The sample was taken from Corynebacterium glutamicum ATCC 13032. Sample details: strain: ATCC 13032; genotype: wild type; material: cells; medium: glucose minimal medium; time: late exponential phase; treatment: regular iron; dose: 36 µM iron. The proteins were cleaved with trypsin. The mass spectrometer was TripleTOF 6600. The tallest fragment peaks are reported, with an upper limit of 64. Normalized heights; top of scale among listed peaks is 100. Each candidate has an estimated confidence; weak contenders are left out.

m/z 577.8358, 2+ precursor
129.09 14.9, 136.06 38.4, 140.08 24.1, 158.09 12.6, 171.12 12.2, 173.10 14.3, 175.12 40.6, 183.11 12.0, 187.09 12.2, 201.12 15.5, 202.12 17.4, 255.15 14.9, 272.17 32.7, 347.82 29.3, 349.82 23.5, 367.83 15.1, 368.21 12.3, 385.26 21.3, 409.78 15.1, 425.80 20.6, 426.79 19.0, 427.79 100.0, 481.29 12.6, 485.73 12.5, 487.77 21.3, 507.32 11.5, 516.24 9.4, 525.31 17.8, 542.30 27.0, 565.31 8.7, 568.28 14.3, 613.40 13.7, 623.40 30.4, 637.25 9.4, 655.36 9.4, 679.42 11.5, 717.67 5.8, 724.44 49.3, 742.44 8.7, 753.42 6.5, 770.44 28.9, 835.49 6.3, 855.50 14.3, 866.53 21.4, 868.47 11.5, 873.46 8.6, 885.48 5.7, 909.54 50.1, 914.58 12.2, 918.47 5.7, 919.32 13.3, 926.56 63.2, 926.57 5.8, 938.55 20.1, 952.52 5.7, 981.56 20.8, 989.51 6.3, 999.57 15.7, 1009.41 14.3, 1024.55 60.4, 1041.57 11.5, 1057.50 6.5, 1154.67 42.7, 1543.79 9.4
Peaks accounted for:
158.09 y1-NH3
175.12 y1
201.12 a2
255.15 y2-NH3
272.17 y2
385.26 y3
623.40 y5-NH3
724.44 y6-NH3
909.54 y8-NH3
926.56 y8
1024.55 y9-NH3
1041.57 y9
1154.67 p
First choice: IDGQTVRIPR, secure, 99%
Mods: none
Chemical formula: C49H87N17O15
Precursor error: +0.3 ppm
Matched intensity: 35%
Backbone bonds with an ion: 5 of 9